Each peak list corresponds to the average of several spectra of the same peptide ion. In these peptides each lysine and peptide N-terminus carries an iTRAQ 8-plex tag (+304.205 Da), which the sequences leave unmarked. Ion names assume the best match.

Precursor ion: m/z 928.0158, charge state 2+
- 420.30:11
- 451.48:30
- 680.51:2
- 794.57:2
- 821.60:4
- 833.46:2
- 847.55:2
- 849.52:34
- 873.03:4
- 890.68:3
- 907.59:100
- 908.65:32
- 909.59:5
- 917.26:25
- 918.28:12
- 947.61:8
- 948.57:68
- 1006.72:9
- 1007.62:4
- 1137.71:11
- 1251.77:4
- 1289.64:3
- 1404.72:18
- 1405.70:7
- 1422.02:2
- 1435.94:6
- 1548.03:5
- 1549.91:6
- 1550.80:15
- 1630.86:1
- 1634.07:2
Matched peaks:
m/z 420.30: b1
m/z 451.48: y1
m/z 821.60: a5
m/z 849.52: b5
m/z 890.68: y5-NH3
m/z 907.59: y5
m/z 908.65: y5 M+1
m/z 948.57: b6
m/z 1006.72: y6
m/z 1007.62: y6 M+1
m/z 1137.71: y7
m/z 1251.77: y8
m/z 1289.64: b9
m/z 1404.72: b10
m/z 1405.70: b10 M+1
m/z 1435.94: y10
Rank 1: N[Deamidated]IANMVPPFDK (99%)
Molecular formula: C70[13C]14H135N19[15N]2O23S; Calculated monoisotopic mass: 1854.0171 Da; Cleavages seen: 7 of 10; Order taken from the database: I2-A3, P7-F9

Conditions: Sample origin: Arabidopsis thaliana. Precursors were fragmented using CID. Fragment tolerance: 0.5 m/z.